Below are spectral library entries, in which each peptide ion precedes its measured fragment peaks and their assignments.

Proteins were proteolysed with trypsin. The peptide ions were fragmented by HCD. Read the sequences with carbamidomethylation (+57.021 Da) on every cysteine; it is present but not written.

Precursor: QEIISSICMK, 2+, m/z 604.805
129.103=82[y(1)-H2O+] 130.087=49[y(1)-NH3+] 133.043=22[imm(C(cam))] 136.076=21
141.101=20 143.082=29 147.113=68[y(1)+] 161.092=41
169.098=18 174.160=44 185.165=32 186.124=71
189.087=62 199.180=31 205.016=19 212.104=24
214.119=21 215.140=41 230.115=28[a(2)+] 240.099=32[b(2)-H2O+]
241.080=19[b(2)-NH3+] 248.160=38 258.108=28[b(2)+] 284.161=100
294.184=25 326.178=19 335.674=17 347.209=23
347.683=19 402.708=22 438.185=49[y(3)+] 440.281=59
453.234=20 453.736=26 533.306=22 595.805=54[precursor-H2O++]
638.301=25[y(5)+] 722.334=29 725.325=91[y(6)+] 733.484=20
781.396=21 805.393=26 806.391=96 807.394=96
808.388=21 835.422=21 838.423=33[y(7)+] 905.455=37
906.455=94 951.506=27[y(8)+] 982.516=45 994.500=31
1019.542=49
Estimated confidence: 99%